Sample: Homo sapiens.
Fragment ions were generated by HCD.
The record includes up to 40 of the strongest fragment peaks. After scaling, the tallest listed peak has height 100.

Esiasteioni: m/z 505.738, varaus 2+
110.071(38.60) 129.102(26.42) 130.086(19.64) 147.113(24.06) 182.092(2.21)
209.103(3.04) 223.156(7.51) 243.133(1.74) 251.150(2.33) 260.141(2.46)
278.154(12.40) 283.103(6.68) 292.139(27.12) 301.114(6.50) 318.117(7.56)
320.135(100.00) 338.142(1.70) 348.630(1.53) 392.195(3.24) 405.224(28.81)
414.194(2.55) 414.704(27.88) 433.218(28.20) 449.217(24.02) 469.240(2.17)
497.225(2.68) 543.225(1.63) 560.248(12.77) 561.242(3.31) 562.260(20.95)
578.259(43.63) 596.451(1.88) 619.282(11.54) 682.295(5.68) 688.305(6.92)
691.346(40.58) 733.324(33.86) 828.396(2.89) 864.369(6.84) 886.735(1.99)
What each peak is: y1 at 147.113, y2 at 278.154, y3 at 392.195, y4 at 449.217, y5 at 578.259, y6 at 691.346, y7 at 828.396, y7 2+ at 414.704, b3 at 320.135, b4 at 433.218, b5 at 562.260, b6 at 619.282, b7 at 733.324, b8 at 864.369, y1-H2O at 129.102, y1-NH3 at 130.086, y2-H2O at 260.141, y5-H2O at 560.248, a3 at 292.139, a4 at 405.224, precursor-NH3 2+ at 497.225, AH internal at 209.103, HI-CO internal at 223.156, IE internal at 243.133, HI internal at 251.150, EGN-H2O internal at 283.103, EGN internal at 301.114, imm. H at 110.071
Ranking:
#1 (-17.03)-QAHIEGNMK	confident
Modifications: cyclisation to pyroglutamate on the N-terminus | Molecular formula: C42H67N13O14S | Theoretical neutral mass: 1009.4651 Da | Matched intensity: 94% | Organism: Homo sapiens | Precursor neutral mass: 1009.461 Da | Residues the ladder does not order: Q1-A2